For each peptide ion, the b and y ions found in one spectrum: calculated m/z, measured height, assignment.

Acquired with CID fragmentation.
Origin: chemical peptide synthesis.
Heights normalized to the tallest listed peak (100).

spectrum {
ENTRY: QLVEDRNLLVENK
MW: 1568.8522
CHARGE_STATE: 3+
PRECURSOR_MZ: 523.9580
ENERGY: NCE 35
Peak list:
147.113, 1 (y1) / 242.150, 7 (b2) / 245.137, 6 (y4^2+) / 261.156, 23 (y2) / 301.679, 12 (y5^2+) /
341.218, 4 (b3) / 358.221, 3 (y6^2+) / 371.198, 3 (b6^2+) / 390.198, 14 (y3) / 415.243, 1 (y7^2+) /
428.220, 4 (b7^2+) / 484.762, 8 (b8^2+) / 489.267, 100 (y4) / 493.293, 21 (y8^2+) / 541.304, 4 (b9^2+) /
550.807, 57 (y9^2+) / 585.288, 2 (b5) / 590.838, 1 (b10^2+) / 602.351, 64 (y5) / 615.328, 42 (y10^2+) /
655.359, 9 (b11^2+) / 664.862, 94 (y11^2+) / 712.381, 4 (b12^2+) / 715.435, 3 (y6) / 721.404, 5 (y12^2+) /
741.389, 1 (b6) / 829.478, 1 (y7) / 855.432, 1 (b7) / 1081.600, 1 (b9)
}

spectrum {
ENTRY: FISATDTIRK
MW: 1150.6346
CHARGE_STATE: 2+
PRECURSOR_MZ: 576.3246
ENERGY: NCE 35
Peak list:
261.160, 20 (b2) / 303.214, 3 (y2) / 348.192, 7 (b3) / 402.732, 5 (y7^2+) / 416.298, 3 (y3) /
419.229, 3 (b4) / 446.248, 85 (y8^2+) / 502.790, 14 (y9^2+) / 503.272, 10 (b9^2+) / 517.346, 25 (y4) /
520.277, 11 (b5) / 632.373, 13 (y5) / 635.304, 9 (b6) / 733.420, 27 (y6) / 736.351, 1 (b7) /
804.457, 17 (y7) / 849.435, 2 (b8) / 891.489, 100 (y8) / 1004.573, 7 (y9) / 1005.536, 12 (b9)
}

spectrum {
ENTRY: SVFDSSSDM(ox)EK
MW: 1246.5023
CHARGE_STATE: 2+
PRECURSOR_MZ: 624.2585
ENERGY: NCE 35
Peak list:
187.108, 6 (b2) / 276.155, 2 (y2) / 313.129, 1 (y5^2+) / 334.176, 5 (b3) / 400.161, 1 (y7^2+) /
423.191, 4 (y3) / 449.203, 8 (b4) / 457.674, 1 (y8^2+) / 531.208, 100 (y9^2+) / 536.235, 8 (b5) /
538.218, 8 (y4) / 580.742, 1 (y10^2+) / 625.250, 1 (y5) / 710.299, 2 (b7) / 712.282, 20 (y6) /
799.314, 26 (y7) / 825.326, 2 (b8) / 914.341, 27 (y8) / 972.362, 2 (b9) / 1061.409, 55 (y9) /
1101.404, 3 (b10) / 1160.478, 1 (y10)
}

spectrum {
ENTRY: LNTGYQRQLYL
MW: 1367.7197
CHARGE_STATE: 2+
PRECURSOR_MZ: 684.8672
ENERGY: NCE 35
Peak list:
228.134, 2 (b2) / 295.165, 30 (y2) / 329.182, 3 (b3) / 386.203, 1 (b4) / 408.249, 3 (y3) /
417.217, 1 (b7^2+) / 481.246, 5 (b8^2+) / 492.269, 3 (y7^2+) / 520.780, 6 (y8^2+) / 536.308, 3 (y4) /
537.788, 13 (b9^2+) / 549.267, 2 (b5) / 571.304, 12 (y9^2+) / 619.320, 100 (b10^2+) / 628.325, 4 (y10^2+) /
677.325, 1 (b6) / 692.409, 10 (y5) / 820.468, 9 (y6) / 833.426, 6 (b7) / 961.485, 11 (b8) /
983.531, 4 (y7) / 1040.552, 8 (y8) / 1074.569, 57 (b9) / 1141.600, 10 (y9) / 1237.632, 1 (b10) /
1255.643, 1 (y10)
}

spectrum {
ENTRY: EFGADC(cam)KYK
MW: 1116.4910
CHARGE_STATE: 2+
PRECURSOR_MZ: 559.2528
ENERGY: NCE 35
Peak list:
277.118, 9 (b2) / 299.655, 3 (y4^2+) / 310.176, 15 (y2) / 334.140, 3 (b3) / 357.168, 6 (y5^2+) /
392.687, 5 (y6^2+) / 405.177, 3 (b4) / 421.197, 62 (y7^2+) / 438.271, 6 (y3) / 486.200, 1 (b8^2+) /
494.731, 100 (y8^2+) / 520.204, 14 (b5) / 598.302, 76 (y4) / 680.234, 2 (b6) / 713.329, 44 (y5) /
784.366, 13 (y6) / 808.329, 8 (b7) / 841.387, 96 (y7) / 971.393, 19 (b8) / 988.456, 1 (y8)
}

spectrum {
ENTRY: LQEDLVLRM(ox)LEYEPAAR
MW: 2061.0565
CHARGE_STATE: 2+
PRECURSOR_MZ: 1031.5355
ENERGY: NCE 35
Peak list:
371.193, 1 (b3) / 414.246, 71 (y4) / 474.743, 1 (y8^2+) / 484.282, 1 (b8^2+) / 486.219, 1 (b4) /
543.289, 6 (y5) / 548.261, 1 (y9^2+) / 557.800, 1 (b9^2+) / 599.304, 2 (b5) / 614.342, 1 (b10^2+) /
626.311, 1 (y10^2+) / 678.863, 2 (b11^2+) / 682.853, 1 (y11^2+) / 698.372, 2 (b6) / 706.352, 60 (y6) /
732.387, 2 (y12^2+) / 760.395, 2 (b12^2+) / 788.929, 100 (y13^2+) / 811.456, 2 (b7) / 824.916, 1 (b13^2+) /
835.394, 8 (y7) / 846.443, 31 (y14^2+) / 873.443, 2 (b14^2+) / 908.961, 2 (b15^2+) / 944.480, 1 (b16^2+) /
948.479, 7 (y8) / 967.557, 18 (b8) / 974.993, 2 (y16^2+) / 1095.514, 6 (y9) / 1114.593, 1 (b9) /
1227.677, 4 (b10) / 1251.615, 1 (y10) / 1356.719, 26 (b11) / 1519.782, 6 (b12) / 1576.852, 1 (y13) /
1648.825, 42 (b13) / 1745.878, 1 (b14) / 1816.915, 1 (b15) / 1820.921, 1 (y15) / 1887.952, 6 (b16)
}

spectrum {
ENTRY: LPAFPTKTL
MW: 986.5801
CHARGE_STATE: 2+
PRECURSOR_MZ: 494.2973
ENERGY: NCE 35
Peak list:
211.144, 9 (b2) / 233.150, 9 (y2) / 280.176, 5 (y5^2+) / 282.181, 9 (b3) / 353.710, 2 (y6^2+) /
361.245, 2 (y3) / 378.226, 1 (b7^2+) / 389.229, 1 (y7^2+) / 428.750, 49 (b8^2+) / 429.250, 49 (b4) /
437.755, 100 (y8^2+) / 462.292, 3 (y4) / 526.302, 1 (b5) / 559.345, 67 (y5) / 627.350, 2 (b6) /
706.413, 21 (y6) / 755.445, 24 (b7) / 777.451, 25 (y7) / 856.493, 4 (b8) / 874.503, 7 (y8)
}

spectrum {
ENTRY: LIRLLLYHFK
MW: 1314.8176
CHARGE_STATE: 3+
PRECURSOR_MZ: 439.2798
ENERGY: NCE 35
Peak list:
147.113, 9 (y1) / 192.142, 1 (b3^2+) / 216.124, 4 (y3^2+) / 227.175, 7 (b2) / 248.684, 6 (b4^2+) /
294.181, 15 (y2) / 297.655, 22 (y4^2+) / 305.226, 14 (b5^2+) / 354.197, 25 (y5^2+) / 361.768, 6 (b6^2+) /
383.277, 8 (b3) / 410.739, 9 (y6^2+) / 431.240, 27 (y3) / 443.300, 1 (b7^2+) / 467.281, 1 (y7^2+) /
496.361, 22 (b4) / 511.829, 20 (b8^2+) / 545.332, 32 (y8^2+) / 585.363, 9 (b9^2+) / 594.303, 100 (y4) /
601.874, 62 (y9^2+) / 609.445, 55 (b5) / 707.388, 34 (y5) / 722.529, 20 (b6) / 820.472, 1 (y6) /
885.592, 7 (b7) / 933.556, 1 (y7) / 1022.651, 1 (b8)
}

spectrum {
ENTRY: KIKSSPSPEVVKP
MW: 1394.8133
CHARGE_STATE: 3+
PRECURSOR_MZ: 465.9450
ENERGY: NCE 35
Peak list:
172.121, 1 (y3^2+) / 229.160, 2 (b4^2+) / 242.186, 4 (b2) / 244.166, 10 (y2) / 286.176, 2 (y5^2+) /
321.203, 4 (b6^2+) / 334.703, 100 (y6^2+) / 343.234, 8 (y3) / 364.719, 24 (b7^2+) / 370.281, 4 (b3) /
378.219, 5 (y7^2+) / 413.245, 7 (b8^2+) / 426.745, 14 (y8^2+) / 442.302, 14 (y4) / 457.313, 37 (b4) /
470.261, 1 (y9^2+) / 477.766, 5 (b9^2+) / 513.777, 3 (y10^2+) / 527.301, 21 (b10^2+) / 544.345, 10 (b5) /
571.345, 12 (y5) / 576.835, 35 (b11^2+) / 577.824, 27 (y11^2+) / 634.366, 29 (y12^2+) / 640.882, 73 (b12^2+) /
641.398, 78 (b6) / 668.398, 42 (y6) / 728.430, 27 (b7) / 755.430, 4 (y7) / 825.483, 1 (b8) /
852.483, 1 (y8) / 939.515, 1 (y9) / 954.525, 1 (b9) / 1026.547, 2 (y10) / 1053.594, 4 (b10) /
1152.662, 12 (b11) / 1154.642, 1 (y11)
}

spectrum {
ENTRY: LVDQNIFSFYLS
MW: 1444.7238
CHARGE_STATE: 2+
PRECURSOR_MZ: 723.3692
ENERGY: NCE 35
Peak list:
213.160, 1 (b2) / 219.134, 2 (y2) / 328.187, 1 (b3) / 382.197, 6 (y3) / 456.245, 2 (b4) /
529.266, 5 (y4) / 570.288, 3 (b5) / 616.298, 19 (y5) / 683.372, 96 (b6) / 763.366, 100 (y6) /
830.441, 22 (b7) / 876.450, 2 (y7) / 917.473, 7 (b8) / 990.493, 2 (y8) / 1064.541, 15 (b9) /
1118.552, 1 (y9) / 1227.604, 30 (b10) / 1233.579, 1 (y10) / 1340.688, 1 (b11)
}